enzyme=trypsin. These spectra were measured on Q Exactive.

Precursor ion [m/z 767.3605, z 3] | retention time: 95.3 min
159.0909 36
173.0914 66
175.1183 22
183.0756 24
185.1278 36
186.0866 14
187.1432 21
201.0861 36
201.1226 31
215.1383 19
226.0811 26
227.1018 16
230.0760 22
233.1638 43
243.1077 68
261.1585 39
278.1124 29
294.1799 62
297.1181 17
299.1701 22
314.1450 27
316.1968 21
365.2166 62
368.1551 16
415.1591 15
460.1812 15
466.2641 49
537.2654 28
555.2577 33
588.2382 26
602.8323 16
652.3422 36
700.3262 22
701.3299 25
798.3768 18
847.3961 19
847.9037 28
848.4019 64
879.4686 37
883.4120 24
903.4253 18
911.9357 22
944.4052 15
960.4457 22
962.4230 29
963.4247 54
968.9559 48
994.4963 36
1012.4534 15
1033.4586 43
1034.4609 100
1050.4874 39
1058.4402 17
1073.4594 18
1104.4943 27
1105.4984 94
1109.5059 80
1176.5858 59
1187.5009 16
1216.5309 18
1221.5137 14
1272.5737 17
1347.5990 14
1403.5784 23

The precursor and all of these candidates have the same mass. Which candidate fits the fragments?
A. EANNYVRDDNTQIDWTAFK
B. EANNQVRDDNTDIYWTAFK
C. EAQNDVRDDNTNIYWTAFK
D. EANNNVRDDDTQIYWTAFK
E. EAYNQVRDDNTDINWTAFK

Final answer: E, EAYNQVRDDNTDINWTAFK. Matched b and y ions per candidate: 8 for A, 6 for B, 6 for C, 7 for D and 12 for E.

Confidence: very strong
Peak labels: 159.0909: imm W, 173.0914: a2, 183.0756: b2-H2O, 201.0861: b2, 294.1799: y2, 365.2166: y3, 460.1812: b4-H2O, 466.2641: y4, 588.2382: b5-H2O, 652.3422: y5, 798.3768: y13++, 847.9037: y14++, 879.4686: y7, 903.4253: y15-NH3++, 911.9357: y15++, 960.4457: y16-NH3++, 968.9559: y16++, 994.4963: y8, 1050.4874: y17++, 1073.4594: b9-H2O, 1187.5009: b10-H2O, 1403.5784: b12-H2O
Likely interfering peptide: LANQAADFYGDAFK [z=2] - 185.1278: b2, 299.1701: b3, 537.2654: y5, 700.3262: y6, 847.3961: y7, 962.4230: y8, 1033.4586: y9, 1104.4943: y10